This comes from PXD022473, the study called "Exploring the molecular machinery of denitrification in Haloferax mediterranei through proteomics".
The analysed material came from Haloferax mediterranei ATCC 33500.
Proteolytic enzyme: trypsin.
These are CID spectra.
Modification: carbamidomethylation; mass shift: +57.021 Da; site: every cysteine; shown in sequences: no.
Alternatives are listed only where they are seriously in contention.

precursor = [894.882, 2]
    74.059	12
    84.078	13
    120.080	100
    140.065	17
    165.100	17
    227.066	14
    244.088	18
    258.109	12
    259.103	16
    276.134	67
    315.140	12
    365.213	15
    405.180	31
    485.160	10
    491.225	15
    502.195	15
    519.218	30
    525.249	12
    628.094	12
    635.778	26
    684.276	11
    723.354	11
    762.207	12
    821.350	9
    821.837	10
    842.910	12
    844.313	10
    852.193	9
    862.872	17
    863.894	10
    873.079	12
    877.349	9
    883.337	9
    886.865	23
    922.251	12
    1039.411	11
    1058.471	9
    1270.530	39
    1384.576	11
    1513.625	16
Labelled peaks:
imm. F	120.080
internal QE	258.109
b2-NH3	259.103
b2	276.134
y3	365.213
b3	405.180
a4	491.225
b4-NH3	502.195
b4	519.218
y4	525.249
y10^2	635.778
y11-NH3^2	684.276
y13^2	821.350
y8	1058.471
y10	1270.530
y11	1384.576
y12	1513.625
Best match: FQENPDEFQECFAK
Estimated confidence: very strong
PTMs: only the fixed ones
Intensity explained: 60%
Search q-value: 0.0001
From protein: Catalase-peroxidase (perA, I3R5Q4)
Organism: Haloferax mediterranei
Residues whose order the peaks leave open: P5-D6, E7-E10, F12-K14